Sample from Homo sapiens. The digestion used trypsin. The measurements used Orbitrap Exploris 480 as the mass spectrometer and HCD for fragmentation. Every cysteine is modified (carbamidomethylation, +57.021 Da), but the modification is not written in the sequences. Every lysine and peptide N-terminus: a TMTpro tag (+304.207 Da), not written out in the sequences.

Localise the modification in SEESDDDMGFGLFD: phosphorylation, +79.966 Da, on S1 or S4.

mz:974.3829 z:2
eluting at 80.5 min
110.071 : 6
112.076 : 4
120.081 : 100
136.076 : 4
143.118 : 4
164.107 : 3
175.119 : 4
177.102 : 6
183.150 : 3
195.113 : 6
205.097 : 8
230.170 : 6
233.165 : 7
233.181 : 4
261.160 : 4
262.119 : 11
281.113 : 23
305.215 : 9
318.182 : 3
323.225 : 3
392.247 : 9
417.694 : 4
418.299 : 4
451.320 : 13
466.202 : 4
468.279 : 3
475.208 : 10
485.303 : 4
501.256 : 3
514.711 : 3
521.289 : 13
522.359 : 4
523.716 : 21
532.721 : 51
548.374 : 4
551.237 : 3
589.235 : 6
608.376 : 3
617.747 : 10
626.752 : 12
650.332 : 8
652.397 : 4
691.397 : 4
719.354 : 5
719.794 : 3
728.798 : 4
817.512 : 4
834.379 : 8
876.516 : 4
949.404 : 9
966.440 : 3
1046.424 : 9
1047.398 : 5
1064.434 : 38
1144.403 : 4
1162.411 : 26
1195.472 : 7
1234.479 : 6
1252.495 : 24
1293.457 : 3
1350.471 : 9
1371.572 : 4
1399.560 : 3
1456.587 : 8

There is a fit between b1+ at 392.247, b2+ at 521.289 and b3+ at 650.332 and S4, and none between b1+ at 392.247, b2+ at 521.289 and b3+ at 650.332 and S1. S4 carries the modification: SEES(+79.97)DDDMGFGLFD.

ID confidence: 99%
Peaks accounted for: {"F immonium": 120.081, "b7-H3PO4+": 1064.434, "b7+": 1162.411, "b9-H3PO4+": 1252.495, "y2+": 281.113, "b2+": 521.289, "GFG internal": 262.119, "cleaved tag": 305.215, "b1+": 392.247, "b9+": 1350.471, "b6-H3PO4+": 949.404, "b11-H3PO4+": 1456.587, "b3+": 650.332, "GF internal": 205.097, "b5-H3PO4+": 834.379, "b8-H3PO4+": 1195.472, "LF-CO internal": 233.165, "GF-CO internal": 177.102, "b4-H3PO4+": 719.354, "b7-H2O+": 1144.403, "LF internal": 261.160, "FGL internal": 318.182, "b10-H3PO4+": 1399.560, "b8+": 1293.457}